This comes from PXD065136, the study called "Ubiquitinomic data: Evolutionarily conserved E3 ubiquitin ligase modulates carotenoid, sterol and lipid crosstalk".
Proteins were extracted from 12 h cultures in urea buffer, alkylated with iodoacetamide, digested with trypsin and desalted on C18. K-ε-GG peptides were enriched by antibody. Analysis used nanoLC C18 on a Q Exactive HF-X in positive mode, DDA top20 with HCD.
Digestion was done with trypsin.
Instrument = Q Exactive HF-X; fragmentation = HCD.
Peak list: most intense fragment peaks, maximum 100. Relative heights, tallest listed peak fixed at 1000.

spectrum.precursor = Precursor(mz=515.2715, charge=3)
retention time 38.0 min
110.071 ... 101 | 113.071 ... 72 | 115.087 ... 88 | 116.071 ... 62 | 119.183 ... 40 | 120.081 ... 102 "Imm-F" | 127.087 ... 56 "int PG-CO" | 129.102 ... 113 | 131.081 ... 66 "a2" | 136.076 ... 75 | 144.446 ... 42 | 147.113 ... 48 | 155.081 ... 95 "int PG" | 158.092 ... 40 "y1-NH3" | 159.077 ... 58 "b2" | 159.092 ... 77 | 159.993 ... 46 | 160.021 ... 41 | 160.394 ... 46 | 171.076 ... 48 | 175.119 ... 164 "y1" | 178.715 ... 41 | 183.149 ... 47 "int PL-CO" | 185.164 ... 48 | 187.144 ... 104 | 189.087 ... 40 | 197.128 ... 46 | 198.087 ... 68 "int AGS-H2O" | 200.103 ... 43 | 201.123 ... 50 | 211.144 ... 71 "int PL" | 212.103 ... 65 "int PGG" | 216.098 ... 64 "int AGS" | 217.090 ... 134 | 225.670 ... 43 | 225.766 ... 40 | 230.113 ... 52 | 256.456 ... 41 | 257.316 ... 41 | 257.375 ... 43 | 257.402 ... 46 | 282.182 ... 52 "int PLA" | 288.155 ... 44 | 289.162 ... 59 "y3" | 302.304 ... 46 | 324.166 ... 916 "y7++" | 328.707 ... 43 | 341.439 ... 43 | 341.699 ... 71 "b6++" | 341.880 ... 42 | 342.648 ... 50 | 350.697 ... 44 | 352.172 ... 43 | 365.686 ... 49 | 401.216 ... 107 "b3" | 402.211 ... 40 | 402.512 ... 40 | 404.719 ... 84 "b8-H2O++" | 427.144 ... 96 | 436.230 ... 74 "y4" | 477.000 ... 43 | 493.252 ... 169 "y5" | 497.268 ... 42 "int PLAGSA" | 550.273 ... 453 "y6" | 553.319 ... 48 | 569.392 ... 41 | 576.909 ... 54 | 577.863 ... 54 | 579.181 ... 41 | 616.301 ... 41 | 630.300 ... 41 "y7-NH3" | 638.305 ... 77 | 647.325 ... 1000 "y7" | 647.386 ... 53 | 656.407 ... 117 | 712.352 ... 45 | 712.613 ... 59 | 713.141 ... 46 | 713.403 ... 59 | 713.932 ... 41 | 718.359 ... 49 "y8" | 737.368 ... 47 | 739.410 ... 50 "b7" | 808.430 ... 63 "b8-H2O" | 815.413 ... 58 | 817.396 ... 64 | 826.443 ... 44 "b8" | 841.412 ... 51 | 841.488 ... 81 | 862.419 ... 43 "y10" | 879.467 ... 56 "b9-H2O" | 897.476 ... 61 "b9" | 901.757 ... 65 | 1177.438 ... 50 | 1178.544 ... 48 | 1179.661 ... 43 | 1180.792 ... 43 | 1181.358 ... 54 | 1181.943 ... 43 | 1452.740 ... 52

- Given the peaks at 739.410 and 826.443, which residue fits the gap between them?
  Observed 87.033, residue mass 87.032, matched to serine (S).

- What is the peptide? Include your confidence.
  TGK[GG]PLAGSAPGGFGGR
Confidence: 0.99
Close rivals: none found

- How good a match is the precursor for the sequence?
  The error is +1.5 ppm relative to the theoretical m/z of 515.2707.

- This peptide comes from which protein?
  FOG: RRM domain (A0A0F7STR0), residues 249 to 264.